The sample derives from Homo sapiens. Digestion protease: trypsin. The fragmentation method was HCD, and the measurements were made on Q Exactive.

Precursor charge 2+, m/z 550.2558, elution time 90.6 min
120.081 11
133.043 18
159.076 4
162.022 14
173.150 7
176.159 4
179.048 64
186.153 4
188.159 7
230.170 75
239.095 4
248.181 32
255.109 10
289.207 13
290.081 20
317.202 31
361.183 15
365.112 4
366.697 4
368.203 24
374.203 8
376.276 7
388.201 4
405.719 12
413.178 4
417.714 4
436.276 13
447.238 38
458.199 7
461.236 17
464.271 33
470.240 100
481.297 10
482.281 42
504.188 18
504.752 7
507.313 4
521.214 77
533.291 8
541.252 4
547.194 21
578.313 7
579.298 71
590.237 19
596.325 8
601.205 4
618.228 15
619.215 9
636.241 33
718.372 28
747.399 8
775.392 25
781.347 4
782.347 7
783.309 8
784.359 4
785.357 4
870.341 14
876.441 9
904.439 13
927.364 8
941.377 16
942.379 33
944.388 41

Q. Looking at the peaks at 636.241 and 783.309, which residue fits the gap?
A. Spacing 147.068 -> phenylalanine (F), residue mass 147.068.

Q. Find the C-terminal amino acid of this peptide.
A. Cysteine, written C.

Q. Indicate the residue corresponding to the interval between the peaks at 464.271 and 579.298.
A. The separation is 115.027, consistent with asparagine (N) with deamidation at residue mass 115.027.

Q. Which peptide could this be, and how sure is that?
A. [TMT6plex]-SFN[Deamidated]RGEC[Carbamidomethyl] (98%)

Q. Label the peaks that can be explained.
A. 120.081: imm F, 133.043: imm C(cam), 179.048: y1, 230.170: tag ion, 289.207: a1, 290.081: y2-H2O, 317.202: b1, 365.112: y3, 368.203: b4^2+, 388.201: b5-NH3^2+, 436.276: a2, 458.199: N[Deamidated]RGE internal, 461.236: b6^2+, 464.271: b2, 504.188: y4-NH3, 521.214: y4, 541.252: precursor-H2O^2+, 579.298: b3, 618.228: y5-H2O, 619.215: y5-NH3, 636.241: y5, 718.372: b4-NH3, 775.392: b5-NH3, 783.309: y6, 904.439: b6-NH3

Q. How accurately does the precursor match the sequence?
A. The computed m/z is 550.2556; the error is therefore +0.3 ppm.

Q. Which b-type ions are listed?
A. b1, b2, b3, b4 and b6.

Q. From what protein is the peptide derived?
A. Immunoglobulin kappa constant (IGKC, P01834), residues 101 to 107; the same sequence is also encoded elsewhere (other genes: 1).

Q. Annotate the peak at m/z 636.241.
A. Assignment for m/z 636.241: y5, i.e. the last 5 residues (NRGEC), charge 1+.